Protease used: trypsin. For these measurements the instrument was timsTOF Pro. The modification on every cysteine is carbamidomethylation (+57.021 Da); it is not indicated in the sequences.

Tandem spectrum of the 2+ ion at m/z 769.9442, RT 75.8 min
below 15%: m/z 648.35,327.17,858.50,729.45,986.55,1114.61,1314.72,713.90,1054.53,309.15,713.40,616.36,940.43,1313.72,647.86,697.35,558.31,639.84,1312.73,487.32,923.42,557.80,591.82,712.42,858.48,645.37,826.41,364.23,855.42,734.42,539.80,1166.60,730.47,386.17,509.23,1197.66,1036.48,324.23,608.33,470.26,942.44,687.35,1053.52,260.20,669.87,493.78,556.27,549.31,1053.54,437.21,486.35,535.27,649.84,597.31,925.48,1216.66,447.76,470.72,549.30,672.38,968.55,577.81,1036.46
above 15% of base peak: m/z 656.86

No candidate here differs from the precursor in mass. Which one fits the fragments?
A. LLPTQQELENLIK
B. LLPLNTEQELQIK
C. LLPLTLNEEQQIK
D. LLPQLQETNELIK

LLPTQQELENLIK, labeled A. For the b and y ions, the match counts are 15 for A, 6 for B, 7 for C and 8 for D.

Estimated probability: 99%
Ion assignments: y2 = 260.20 | int(PTQ-H2O) = 309.15 | b3 = 324.23 | int(PTQ) = 327.17 | int(QQE) = 386.17 | int(LENL) = 470.26 | y4 = 487.32 | y8++ = 493.78 | y9-NH3++ = 549.30 | y9++ = 557.80 | y9++ isotope = 558.31 | y10++ = 608.33 | y5 = 616.36 | y11-H2O++ = 647.86 | y11-NH3++ = 648.35 | y11++ = 656.86 | int(PTQQEL) = 697.35 | y6-NH3 = 712.42 | y12++ = 713.40 | y12++ isotope = 713.90 | y6 = 729.45 | y7 = 858.50 | y8-H2O = 968.55 | y8 = 986.55 | y9 = 1114.61 | b10 = 1166.60 | y10-H2O = 1197.66 | y11 = 1312.73